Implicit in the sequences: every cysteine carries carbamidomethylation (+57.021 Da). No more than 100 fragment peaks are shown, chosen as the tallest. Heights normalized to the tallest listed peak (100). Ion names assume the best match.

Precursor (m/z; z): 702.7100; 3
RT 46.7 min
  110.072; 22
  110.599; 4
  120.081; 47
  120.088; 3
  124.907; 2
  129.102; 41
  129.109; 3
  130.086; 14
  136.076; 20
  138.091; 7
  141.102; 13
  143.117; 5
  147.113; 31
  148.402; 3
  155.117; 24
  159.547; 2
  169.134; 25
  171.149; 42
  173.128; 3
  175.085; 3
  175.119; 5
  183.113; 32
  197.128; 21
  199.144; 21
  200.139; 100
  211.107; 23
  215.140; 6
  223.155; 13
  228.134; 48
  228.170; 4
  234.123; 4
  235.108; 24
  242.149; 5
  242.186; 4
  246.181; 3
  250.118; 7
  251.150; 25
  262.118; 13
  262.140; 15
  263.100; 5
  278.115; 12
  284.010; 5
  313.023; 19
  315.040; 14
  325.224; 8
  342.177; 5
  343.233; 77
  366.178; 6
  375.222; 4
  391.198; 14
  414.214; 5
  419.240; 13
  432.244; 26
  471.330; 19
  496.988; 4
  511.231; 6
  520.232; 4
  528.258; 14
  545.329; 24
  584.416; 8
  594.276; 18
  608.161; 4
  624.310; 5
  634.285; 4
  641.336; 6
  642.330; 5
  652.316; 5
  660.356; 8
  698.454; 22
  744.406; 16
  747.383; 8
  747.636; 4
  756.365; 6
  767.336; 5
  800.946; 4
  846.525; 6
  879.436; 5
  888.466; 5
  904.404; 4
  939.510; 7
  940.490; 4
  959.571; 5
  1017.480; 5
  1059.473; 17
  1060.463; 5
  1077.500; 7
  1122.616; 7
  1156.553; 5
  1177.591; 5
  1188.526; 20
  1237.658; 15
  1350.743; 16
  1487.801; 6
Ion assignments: 147.113 y1 | 246.181 y2 | 343.233 y3 | 471.330 y4 | 584.416 y5 | 698.454 y6 | 959.571 y8 | 1122.616 y9 | 1237.658 y10 | 1350.743 y11 | 1487.801 y12 | 744.406 y12 2+ | 800.946 y13 2+ | 939.510 y15 2+ | 228.134 b2 | 342.177 b3 | 129.102 y1-H2O | 130.086 y1-NH3 | 228.170 y2-H2O | 325.224 y3-H2O | 211.107 b2-NH3 | 200.139 a2 | 169.134 PV-CO internal | 197.128 PV internal | 223.155 LH-CO internal | 234.123 NF-CO internal | 242.186 LK internal | 250.118 NY-CO internal | 251.150 LH internal | 262.118 NF internal | 278.115 NY internal | 366.178 HLD internal | 391.198 LNY internal | 414.214 YLH internal | 528.258 NYLH internal | 110.072 imm. H | 120.081 imm. F | 136.076 imm. Y
Match: NLNYLHLDYNFNLKPVK with an M+1 precursor (very likely)
PTMs: none
Chemical formula: C99H149N25O26
Explained intensity: 59%
Taxon: Homo sapiens
Order taken from the database: N1-L2, N10-F11

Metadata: Sampled organism(s): Homo sapiens. Proteolysis: trypsin. Acquired with HCD fragmentation.